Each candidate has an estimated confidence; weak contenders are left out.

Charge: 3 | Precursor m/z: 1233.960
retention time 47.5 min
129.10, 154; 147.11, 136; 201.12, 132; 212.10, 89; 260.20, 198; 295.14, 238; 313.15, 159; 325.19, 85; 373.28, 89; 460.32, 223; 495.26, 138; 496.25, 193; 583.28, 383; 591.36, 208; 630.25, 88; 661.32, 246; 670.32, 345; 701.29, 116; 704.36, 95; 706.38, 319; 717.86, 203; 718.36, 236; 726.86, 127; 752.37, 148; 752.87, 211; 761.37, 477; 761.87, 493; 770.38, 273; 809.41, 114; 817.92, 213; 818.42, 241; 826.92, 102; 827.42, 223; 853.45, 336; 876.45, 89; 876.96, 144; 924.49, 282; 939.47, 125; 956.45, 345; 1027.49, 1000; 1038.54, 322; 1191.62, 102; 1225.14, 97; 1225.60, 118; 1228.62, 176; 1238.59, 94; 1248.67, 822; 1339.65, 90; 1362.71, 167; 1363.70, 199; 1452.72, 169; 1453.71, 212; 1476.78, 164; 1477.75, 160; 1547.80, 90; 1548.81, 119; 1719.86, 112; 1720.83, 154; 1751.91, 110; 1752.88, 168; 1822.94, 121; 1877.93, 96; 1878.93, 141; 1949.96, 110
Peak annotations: 129.10 -> y1-H2O, 147.11 -> y1, 201.12 -> internal IS, 212.10 -> internal PN, 260.20 -> y2, 295.14 -> internal PNT-H2O, 313.15 -> internal PNT, 325.19 -> internal NPL, 373.28 -> y3, 460.32 -> y4, 496.25 -> b5, 583.28 -> b6, 591.36 -> y5, 661.32 -> b13-H2O++, 670.32 -> b13++, 706.38 -> y6, 717.86 -> b14-H2O++, 718.36 -> b14-H2O++ isotope, 726.86 -> b14++, 761.37 -> b15-H2O++, 761.87 -> b15-NH3++, 770.38 -> b15++, 817.92 -> b16-H2O++, 818.42 -> b16-H2O++ isotope, 826.92 -> b16++, 853.45 -> y7, 876.45 -> b17++, 876.96 -> b17++ isotope, 924.49 -> y8, 956.45 -> b9, 1027.49 -> b10, 1038.54 -> y9, 1238.59 -> b12, 1248.67 -> y11, 1362.71 -> y12, 1363.70 -> y27-H2O++, 1452.72 -> b14, 1547.80 -> y14, 1548.81 -> y14 isotope, 1719.86 -> y16, 1720.83 -> b34++, 1751.91 -> b17, 1822.94 -> b18, 1877.93 -> y18, 1878.93 -> y18 isotope
Possible sequences:
1. SSAIHSPFEAPNTISLVAGTGDANNPLNAFDMSLLK	0.99
Elemental formula: C162H255N43O54S
Calculated monoisotopic mass: 3698.8250 Da
Matched intensity: 80%
Bond coverage: 24 of 35
From protein: Pyruvoyl-dependent arginine decarboxylase (pdaD, Q6LWX2)
Location: 4-39
Species: Methanococcus maripaludis
Observed mass: 3698.858 Da
Residues the ladder does not order: S1-H5, P7-E9, P11-N12, G19-T20, G21-D22, A23-N24, P26-L27

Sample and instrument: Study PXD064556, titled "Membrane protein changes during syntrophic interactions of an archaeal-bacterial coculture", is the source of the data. Organisms in this study: Nitratidesulfovibrio vulgaris str. Hildenborough and Methanococcus maripaludis S2. The proteins had been digested by trypsin. Acquired on Orbitrap Exploris 480 with HCD.